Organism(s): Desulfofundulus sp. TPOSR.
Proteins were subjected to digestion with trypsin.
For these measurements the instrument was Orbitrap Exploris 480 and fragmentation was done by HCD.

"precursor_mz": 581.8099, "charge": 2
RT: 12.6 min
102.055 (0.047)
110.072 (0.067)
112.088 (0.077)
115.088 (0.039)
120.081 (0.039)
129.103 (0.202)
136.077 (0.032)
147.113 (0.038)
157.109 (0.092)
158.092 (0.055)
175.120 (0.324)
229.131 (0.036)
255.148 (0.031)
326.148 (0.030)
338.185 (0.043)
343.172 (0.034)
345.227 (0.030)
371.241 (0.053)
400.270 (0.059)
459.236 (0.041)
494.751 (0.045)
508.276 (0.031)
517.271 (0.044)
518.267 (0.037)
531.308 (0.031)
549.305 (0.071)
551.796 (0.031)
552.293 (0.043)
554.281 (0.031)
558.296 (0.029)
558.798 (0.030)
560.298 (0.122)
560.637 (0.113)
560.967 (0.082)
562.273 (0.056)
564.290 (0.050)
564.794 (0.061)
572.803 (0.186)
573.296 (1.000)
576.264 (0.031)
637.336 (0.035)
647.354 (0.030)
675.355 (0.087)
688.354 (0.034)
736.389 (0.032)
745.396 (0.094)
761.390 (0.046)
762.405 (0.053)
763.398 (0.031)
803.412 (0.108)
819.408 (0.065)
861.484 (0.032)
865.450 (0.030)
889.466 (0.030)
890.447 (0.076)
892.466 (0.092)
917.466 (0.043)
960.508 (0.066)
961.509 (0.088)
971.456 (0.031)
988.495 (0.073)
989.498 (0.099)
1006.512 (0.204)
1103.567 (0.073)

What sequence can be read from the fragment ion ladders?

The precursor's neutral mass is 1161.605 Da, given m/z 581.8099 and charge 2+.

y-ion series, C-terminus onward, starting at 19.018 (water plus a proton):
y1 175.120: +156.102 = R
y(n) 745.396: +570.276 = an unresolved gap
y(n) 892.466: +147.070 = F
y(n) 1006.512: +114.046 = N
MH+ minus the last y ion: 156.10 = R

b ions read from the N-terminal end; the starting point is a proton (1.007):
b(n) 562.273: +561.266 = an unresolved gap
b(n) 675.355: +113.082 = L/I
b(n) 803.412: +128.057 = Q
b(n) 917.466: +114.054 = N
b(n) 988.495: +71.029 = A
Delta mass, final b ion to full peptide (MH+ minus water): 156.11 = R

Given the precursor mass, the b ion at 562.273 and the y ion at 745.396 break bonds that are 144.05 apart: a mass that would fit G + S

Together the steps give RNF{144.05}LQNAR, with each open stretch written as its mass. I and L are not distinguished.

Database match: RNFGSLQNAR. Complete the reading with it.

144.05 Da is GS, whose residues add up to 144.053.
Its calculated mass is 1161.600 Da, and the precursor gives 1161.605.

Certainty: confident, 99%
Explained peaks:
- 175.120: y1
- 745.396: y7
- 892.466: y8
- 1006.512: y9
- 562.273: b5
- 675.355: b6
- 338.185: b6^2+
- 803.412: b7
- 917.466: b8
- 459.236: b8^2+
- 988.495: b9
- 494.751: b9^2+
- 157.109: y1-18
- 158.092: y1-17
- 229.131: y2-17
- 343.172: y3-17
- 989.498: y9-17
- 971.456: b9-17
- 889.466: a8
- 960.508: a9
- 572.803: p-18^2+
- 573.296: p-17^2+
- 112.088: immonium R-17
- 120.081: immonium F